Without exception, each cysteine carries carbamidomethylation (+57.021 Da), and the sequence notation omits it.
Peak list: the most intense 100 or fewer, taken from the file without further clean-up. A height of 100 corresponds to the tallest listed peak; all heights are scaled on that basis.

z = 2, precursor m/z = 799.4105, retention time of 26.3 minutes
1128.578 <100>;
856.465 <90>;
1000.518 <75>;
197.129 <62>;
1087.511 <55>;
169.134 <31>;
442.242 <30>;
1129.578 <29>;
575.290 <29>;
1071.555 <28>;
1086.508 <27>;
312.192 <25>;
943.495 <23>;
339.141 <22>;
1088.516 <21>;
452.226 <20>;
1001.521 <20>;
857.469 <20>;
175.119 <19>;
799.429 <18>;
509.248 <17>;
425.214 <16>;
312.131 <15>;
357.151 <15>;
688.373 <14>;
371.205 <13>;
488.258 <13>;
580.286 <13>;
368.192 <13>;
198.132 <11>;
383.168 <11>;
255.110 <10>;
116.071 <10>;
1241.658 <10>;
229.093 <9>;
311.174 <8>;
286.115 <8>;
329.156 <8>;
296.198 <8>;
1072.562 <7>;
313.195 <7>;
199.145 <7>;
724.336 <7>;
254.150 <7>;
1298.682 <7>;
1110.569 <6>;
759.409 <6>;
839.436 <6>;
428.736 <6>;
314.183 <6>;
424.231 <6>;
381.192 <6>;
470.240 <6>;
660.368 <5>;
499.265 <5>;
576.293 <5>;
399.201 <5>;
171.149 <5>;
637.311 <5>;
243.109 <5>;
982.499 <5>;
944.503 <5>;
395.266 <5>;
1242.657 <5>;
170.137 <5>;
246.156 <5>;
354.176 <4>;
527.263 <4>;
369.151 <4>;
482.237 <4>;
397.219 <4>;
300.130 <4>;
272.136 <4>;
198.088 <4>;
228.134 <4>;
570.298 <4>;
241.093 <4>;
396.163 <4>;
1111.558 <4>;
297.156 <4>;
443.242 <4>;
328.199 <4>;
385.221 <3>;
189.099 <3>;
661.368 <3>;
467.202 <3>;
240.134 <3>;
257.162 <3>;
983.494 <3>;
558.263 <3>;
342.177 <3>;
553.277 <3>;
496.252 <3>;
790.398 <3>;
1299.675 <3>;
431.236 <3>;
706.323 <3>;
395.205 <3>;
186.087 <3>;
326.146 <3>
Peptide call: AGGGGGLGAGSPALSGGQAR
Reliability: high, 99%
Runners-up: none in contention
Theoretical neutral mass: 1596.7968 Da
Share of listed intensity explained: 58%
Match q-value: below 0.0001
From protein: small monomeric GTPase (RAB12, A0ABI7WED7)
Residues: 106-125
Protein's organism: Felis catus
Residues whose order the peaks leave open: A1-G3, G17-Q18
Peak labels: 175.119 y(1) +R, 246.156 y(2) +A, 431.236 y(4) +GQ, 488.258 y(5) +G, 575.290 y(6) +S, 688.373 y(7) +L, 759.409 y(8) +A, 856.465 y(9) +P, 943.495 y(10) +S, 1000.518 y(11) +G, 1071.555 y(12) +A, 1128.578 y(13) +G, 1241.658 y(14) +L, 1298.682 y(15) +G, 186.087 b(3) +AGG, 243.109 b(4) +G, 300.130 b(5) +G, 357.151 b(6) +G, 470.240 b(7) +L, 527.263 b(8) +G, 558.263 y(6)-NH3, 839.436 y(9)-NH3, 982.499 y(11)-H2O, 1111.558 y(13)-NH3, 339.141 b(6)-H2O, 452.226 b(7)-H2O, 509.248 b(8)-H2O, 580.286 b(9)-H2O, 637.311 b(10)-H2O, 724.336 b(11)-H2O, 272.136 a(5), 329.156 a(6), 442.242 a(7), 499.265 a(8), 790.398 precursor-H2O^2, 228.134 internal-GGL, 229.093 internal-GGGG, 443.242 a(7)+i, 576.293 y(6)+i, 857.469 y(9)+i, 944.503 y(10)+i, 1001.521 y(11)+i, 1072.562 y(12)+i, 1129.578 y(13)+i, 1242.657 y(14)+i, 1299.675 y(15)+i

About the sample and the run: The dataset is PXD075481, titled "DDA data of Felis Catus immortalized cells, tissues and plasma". Material from Felis catus was analysed. Sample details: material: brain tissue; health: healthy. Digestion was done with trypsin. Instrument: Q Exactive HF; fragmentation: HCD.